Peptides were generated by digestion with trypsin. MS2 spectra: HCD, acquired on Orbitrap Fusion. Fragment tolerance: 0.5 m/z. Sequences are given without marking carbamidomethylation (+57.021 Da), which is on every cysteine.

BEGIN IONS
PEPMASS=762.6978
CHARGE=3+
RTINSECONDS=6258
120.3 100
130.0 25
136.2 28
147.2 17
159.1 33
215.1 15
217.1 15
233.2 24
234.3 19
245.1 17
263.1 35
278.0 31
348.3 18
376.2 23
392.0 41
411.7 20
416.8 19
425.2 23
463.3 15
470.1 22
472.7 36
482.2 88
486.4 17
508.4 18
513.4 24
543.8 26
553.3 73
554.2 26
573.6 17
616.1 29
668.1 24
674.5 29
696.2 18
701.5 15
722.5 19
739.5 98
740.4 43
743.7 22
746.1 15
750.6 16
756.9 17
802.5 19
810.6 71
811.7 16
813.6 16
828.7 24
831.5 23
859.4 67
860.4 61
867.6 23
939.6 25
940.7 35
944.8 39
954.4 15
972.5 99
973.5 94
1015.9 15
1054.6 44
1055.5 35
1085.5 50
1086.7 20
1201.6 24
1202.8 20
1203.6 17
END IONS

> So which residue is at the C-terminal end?
K, lysine.

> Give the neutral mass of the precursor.
First m/z − 1.00728, then × 3: 2285.072 Da.

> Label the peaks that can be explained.
- imm F, 120.3
- b8, 972.5
- y6, 739.5
- y4, 482.2
- y5, 553.3
- y7, 810.6
- b7, 859.4
- b9, 1085.5
- y9, 1054.6
- y6 isotope, 740.4
- y9 isotope, 1055.5
- imm W, 159.1
- y2, 278.0
- b11²⁺, 674.5
- imm Y, 136.2
- y5 isotope, 554.2
- y1-NH3, 130.0
- y8, 939.6
- y10, 1201.6
- b14²⁺, 867.6
- y3, 425.2
- y10 isotope, 1202.8
- b9 isotope, 1086.7
- b6, 696.2
- parent-H2O³⁺, 756.9
- y1, 147.2
- y7 isotope, 811.7

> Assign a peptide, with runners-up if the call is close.
IGHLCDYILFDEAWAGFMK
Chance of being right: 0.99

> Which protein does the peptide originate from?
Ornithine decarboxylase (TK0001_5196, A0A2N9AWR7), residues 344 to 362 (other genes whose proteins hold it: 1).

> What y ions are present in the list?
y1, y2, y3, y4, y5, y6, y7, y8, y9 and y10.

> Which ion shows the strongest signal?
The annotation at m/z 120.3 is imm F, which stands for the immonium ion of phenylalanine.

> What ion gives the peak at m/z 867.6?
The peak at m/z 867.6 belongs to b14²⁺, i.e. the first 14 residues (IGHLCDYILFDEAW), charge 2+.